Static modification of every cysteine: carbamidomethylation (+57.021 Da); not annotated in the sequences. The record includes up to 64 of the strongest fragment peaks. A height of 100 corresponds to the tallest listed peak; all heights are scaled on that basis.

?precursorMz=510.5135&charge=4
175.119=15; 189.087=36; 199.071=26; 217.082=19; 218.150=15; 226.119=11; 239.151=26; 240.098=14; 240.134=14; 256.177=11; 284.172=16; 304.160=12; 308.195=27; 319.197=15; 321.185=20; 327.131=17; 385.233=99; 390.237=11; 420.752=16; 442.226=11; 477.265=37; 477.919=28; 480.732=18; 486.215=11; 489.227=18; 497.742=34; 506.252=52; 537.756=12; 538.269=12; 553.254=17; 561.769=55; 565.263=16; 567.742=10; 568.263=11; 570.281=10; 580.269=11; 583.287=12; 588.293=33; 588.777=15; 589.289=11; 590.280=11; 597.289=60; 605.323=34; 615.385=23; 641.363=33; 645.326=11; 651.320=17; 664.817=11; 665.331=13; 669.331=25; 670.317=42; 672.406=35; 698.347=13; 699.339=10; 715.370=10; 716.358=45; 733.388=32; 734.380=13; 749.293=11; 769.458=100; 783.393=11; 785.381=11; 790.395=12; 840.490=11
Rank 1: SKQQHQEQQALQQSATAK
Confidence: 99%
Mods: none
Calculated mass: 2038.0192 Da
Error: +2.8 ppm
Explained intensity: 34%
Bond coverage: 9 of 17
Protein: Early endosome antigen 1 (Eea1, Q8BL66)
Residues whose order the peaks leave open: S1-Q8, A17-K18
Peak annotations: y2+ 218.150; y3+ 319.197; y4+ 390.237; y5+ 477.265; b8-NH3++ 489.227; b8++ 497.742; precursor-NH3++++ 506.252; b9-NH3++ 553.254; b9++ 561.769; y6-NH3+ 588.293; b10-NH3++ 588.777; b10++ 597.289; y6+ 605.323; b11-NH3++ 645.326; y7-H2O+ 715.370; y7-NH3+ 716.358; y7+ 733.388

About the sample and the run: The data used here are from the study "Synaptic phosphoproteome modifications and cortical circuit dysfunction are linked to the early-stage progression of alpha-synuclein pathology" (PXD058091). The sample was sourced from Mus musculus. The protease here was trypsin. Instrument: Orbitrap Fusion Lumos, HCD.